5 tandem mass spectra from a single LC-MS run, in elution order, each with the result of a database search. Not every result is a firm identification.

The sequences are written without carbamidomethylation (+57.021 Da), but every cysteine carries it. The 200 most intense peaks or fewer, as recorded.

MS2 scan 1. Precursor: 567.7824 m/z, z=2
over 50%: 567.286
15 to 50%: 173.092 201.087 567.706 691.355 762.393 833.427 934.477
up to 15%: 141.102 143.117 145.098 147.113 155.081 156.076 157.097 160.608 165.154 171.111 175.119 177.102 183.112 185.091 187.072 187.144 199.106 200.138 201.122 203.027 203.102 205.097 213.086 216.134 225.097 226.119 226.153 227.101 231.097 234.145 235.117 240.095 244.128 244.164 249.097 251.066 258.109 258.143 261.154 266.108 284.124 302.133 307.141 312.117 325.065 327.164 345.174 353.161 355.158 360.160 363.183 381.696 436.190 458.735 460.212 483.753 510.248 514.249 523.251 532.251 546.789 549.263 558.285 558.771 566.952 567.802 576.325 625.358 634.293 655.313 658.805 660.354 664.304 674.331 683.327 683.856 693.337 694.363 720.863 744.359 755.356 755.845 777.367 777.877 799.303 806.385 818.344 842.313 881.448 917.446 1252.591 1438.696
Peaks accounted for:
147.113,y1
307.141,y2
576.325,y4
691.355,y5
762.393,y6
381.696,y6++
833.427,y7
934.477,y8
201.087,b2
302.133,b3
674.331,y5-NH3
917.446,y8-NH3
458.735,y8-H2O++
523.251,y9-H2O++
284.124,b3-H2O
355.158,b4-H2O
173.092,a2
558.771,precursor-H2O++
187.072,AN[+0.9840] internal
203.102,ET-CO internal
213.086,ET-H2O internal
226.119,TAA-H2O internal
231.097,ET internal
244.128,TAA internal
258.109,AAN[+0.9840] internal
Possible peptides:
#1 AETAAN[+0.9840]RICK [95%]
PTMs: deamidation on N6 | Intensity explained: 39%

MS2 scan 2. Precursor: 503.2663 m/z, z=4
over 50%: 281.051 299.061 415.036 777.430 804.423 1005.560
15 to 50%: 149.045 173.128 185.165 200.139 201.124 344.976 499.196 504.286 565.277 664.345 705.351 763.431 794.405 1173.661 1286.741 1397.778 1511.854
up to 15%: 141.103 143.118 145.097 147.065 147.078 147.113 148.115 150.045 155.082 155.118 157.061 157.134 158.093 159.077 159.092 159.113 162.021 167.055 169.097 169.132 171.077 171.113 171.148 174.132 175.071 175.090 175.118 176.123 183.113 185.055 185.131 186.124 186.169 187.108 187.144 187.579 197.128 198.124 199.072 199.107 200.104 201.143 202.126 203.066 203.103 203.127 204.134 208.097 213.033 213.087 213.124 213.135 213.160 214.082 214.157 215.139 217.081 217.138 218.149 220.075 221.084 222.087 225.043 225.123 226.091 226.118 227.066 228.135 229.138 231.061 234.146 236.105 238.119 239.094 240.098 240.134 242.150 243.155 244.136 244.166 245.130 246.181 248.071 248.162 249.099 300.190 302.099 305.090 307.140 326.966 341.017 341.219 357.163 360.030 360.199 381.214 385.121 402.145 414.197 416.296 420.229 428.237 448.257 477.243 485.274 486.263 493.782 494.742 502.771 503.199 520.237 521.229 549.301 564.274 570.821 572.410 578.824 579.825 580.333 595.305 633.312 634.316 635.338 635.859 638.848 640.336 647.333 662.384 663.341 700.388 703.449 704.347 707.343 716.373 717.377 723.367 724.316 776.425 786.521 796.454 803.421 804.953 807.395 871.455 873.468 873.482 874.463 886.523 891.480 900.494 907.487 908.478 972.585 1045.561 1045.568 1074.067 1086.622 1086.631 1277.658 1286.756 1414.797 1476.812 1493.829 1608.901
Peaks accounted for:
147.113,y1
416.296,y3
786.521,y6
972.585,y8
1086.631,y9
1173.661,y10
1286.741,y11
1414.797,y12
1511.854,y13
1608.901,y14
804.953,y14++
248.071,b2
305.090,b3
402.145,b4
499.196,b5
724.316,b7
200.139,y3-NH3++
578.824,y10-NH3++
1397.778,y12-NH3
1493.829,y13-H2O
796.454,y14-NH3++
873.482,y16-NH3++
220.075,a2
148.115,y1 13C
Possible peptides:
#1 SCGPPPQLSNGEVK[+14.0157]EIRK [75%]
#2 SCGPPPQLSNGEVKE[+14.0157]IRK [10%]
Organism: Homo sapiens

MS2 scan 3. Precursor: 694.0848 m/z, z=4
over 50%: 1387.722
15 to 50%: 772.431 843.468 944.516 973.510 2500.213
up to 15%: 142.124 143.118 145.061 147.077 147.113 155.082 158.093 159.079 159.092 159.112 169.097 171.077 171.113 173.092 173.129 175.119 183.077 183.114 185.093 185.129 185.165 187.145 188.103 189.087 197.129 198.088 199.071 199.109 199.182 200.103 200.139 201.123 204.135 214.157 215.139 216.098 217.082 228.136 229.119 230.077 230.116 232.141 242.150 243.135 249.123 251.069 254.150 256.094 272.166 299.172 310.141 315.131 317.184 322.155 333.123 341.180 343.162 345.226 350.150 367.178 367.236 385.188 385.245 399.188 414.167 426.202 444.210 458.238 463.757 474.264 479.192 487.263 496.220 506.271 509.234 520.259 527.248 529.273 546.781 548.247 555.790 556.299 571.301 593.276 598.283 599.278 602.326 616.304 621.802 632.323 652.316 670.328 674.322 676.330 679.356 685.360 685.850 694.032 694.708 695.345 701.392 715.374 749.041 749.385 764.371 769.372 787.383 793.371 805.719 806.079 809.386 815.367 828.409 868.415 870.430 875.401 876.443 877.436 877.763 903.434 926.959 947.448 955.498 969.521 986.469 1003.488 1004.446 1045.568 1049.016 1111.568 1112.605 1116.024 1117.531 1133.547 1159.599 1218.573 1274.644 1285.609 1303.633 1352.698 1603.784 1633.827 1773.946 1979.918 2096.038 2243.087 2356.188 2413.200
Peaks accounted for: -
Possible peptides: unassigned

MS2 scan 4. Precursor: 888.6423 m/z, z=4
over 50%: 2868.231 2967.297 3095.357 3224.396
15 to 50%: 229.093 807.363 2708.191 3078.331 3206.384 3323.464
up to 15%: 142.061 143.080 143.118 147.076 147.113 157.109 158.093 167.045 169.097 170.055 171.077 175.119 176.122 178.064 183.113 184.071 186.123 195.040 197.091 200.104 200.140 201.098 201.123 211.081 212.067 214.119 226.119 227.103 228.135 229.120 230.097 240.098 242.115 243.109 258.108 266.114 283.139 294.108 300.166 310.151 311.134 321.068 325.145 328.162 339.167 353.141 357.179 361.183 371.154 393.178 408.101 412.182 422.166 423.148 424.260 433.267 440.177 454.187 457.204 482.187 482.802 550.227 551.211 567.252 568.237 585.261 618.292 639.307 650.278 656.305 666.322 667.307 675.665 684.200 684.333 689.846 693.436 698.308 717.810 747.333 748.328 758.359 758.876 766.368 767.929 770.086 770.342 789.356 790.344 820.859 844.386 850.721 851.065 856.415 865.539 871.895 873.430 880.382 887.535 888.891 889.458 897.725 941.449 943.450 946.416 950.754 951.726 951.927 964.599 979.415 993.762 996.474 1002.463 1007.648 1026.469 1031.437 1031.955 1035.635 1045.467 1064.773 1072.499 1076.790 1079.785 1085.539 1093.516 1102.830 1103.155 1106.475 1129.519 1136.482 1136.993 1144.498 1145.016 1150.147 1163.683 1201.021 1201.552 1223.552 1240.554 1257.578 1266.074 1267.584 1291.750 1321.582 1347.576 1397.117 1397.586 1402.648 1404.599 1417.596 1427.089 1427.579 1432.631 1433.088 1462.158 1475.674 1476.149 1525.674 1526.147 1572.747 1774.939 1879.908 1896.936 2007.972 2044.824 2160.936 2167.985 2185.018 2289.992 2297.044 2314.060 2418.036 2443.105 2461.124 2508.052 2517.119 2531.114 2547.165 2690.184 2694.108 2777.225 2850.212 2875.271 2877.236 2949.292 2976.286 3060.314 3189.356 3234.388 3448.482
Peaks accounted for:
175.119,y1
361.183,y3
807.363,y7
979.415,y9
758.359,y14++
1572.747,y15
1896.936,y18
675.665,y19+++
2185.018,y20
2314.060,y21
2461.124,y22
2708.191,y24
2868.231,y25
2967.297,y26
3095.357,y27
3224.396,y28
3323.464,y29
229.093,b2
328.162,b3
457.204,b4
585.261,b5
684.333,b6
157.109,y1-H2O
158.093,y1-NH3
789.356,y7-H2O
856.415,y16-NH3++
1879.908,y18-NH3
2007.972,y19-NH3
2167.985,y20-NH3
2297.044,y21-NH3
2443.105,y22-H2O
2531.114,y23-NH3
1266.074,y23-NH3++
2690.184,y24-H2O
2850.212,y25-H2O
2949.292,y26-H2O
3078.331,y27-NH3
3206.384,y28-H2O
211.081,b2-H2O
212.067,b2-NH3
310.151,b3-H2O
311.134,b3-NH3
440.177,b4-NH3
567.252,b5-H2O
568.237,b5-NH3
666.322,b6-H2O
667.307,b6-NH3
201.098,a2
300.166,a3
143.080,P[+15.9949]G-CO internal
169.097,PA internal
171.077,P[+15.9949]G internal
186.123,NV-CO internal
200.140,QV-CO internal
201.123,VE-CO internal
214.119,NV internal
226.119,QP internal
228.135,QV internal
229.120,VE internal
240.098,EQ-H2O internal
258.108,EQ internal
321.068,CC internal
339.167,VEQ-H2O internal
357.179,VEQ internal
408.101,CCS internal
176.122,y1 13C
230.097,b2 13C
Possible peptides:
#1 NNVEQVCCSFECQPARGPP[+15.9949]GLRGDP[+15.9949]GFEGER [70%]

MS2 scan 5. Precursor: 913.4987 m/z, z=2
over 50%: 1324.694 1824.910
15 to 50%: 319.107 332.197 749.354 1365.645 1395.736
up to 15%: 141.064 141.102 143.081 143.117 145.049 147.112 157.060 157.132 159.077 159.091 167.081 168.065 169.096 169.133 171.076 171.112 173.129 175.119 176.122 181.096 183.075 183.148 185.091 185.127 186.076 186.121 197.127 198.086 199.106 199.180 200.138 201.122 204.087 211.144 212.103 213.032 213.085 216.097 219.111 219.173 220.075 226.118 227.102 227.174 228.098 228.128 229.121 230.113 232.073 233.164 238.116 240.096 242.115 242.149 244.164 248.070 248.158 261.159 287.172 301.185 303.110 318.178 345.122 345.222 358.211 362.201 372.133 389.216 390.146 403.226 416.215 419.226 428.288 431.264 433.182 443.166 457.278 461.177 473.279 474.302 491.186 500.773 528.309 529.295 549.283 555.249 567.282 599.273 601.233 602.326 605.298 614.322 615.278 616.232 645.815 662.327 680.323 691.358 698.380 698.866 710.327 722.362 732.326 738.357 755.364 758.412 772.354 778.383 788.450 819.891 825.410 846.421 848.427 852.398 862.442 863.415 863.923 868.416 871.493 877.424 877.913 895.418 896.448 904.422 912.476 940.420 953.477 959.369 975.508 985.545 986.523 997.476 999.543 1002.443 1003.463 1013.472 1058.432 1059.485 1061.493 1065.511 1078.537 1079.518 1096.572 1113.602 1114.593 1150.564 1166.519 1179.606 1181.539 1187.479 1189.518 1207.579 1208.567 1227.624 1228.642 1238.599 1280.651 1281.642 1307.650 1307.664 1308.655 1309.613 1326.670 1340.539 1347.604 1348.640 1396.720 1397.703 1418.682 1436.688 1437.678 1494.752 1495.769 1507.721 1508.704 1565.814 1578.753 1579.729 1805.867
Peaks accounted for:
175.119,y1
345.222,y3
473.279,y4
602.326,y5
758.412,y6
871.493,y7
985.545,y8
1113.602,y9
1227.624,y10
614.322,y10++
1324.694,y11
1395.736,y12
698.380,y12++
1565.814,y14
261.159,b2
332.197,b3
431.264,b4
1096.572,y9-NH3
1307.664,y11-NH3
848.427,y15-NH3++
233.164,a2
242.149,AVA internal
318.178,FAV internal
389.216,FAVA internal
176.122,y1 13C
Possible peptides:
#1 LFAVAPNQNLK[+27.9949]EQGLR [90%]
PTMs: formylation on K11 | Intensity explained: 31% | Organism: Homo sapiens

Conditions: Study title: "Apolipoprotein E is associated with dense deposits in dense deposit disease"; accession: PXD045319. Biological source: Homo sapiens. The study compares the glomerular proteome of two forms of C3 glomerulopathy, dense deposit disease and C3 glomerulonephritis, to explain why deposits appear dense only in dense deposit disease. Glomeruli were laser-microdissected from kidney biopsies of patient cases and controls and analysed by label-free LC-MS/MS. The sample: material: laser-microdissected glomeruli (FFPE kidney biopsy); clinical group: C3 glomerulonephritis. The peptides come from proteins digested with trypsin.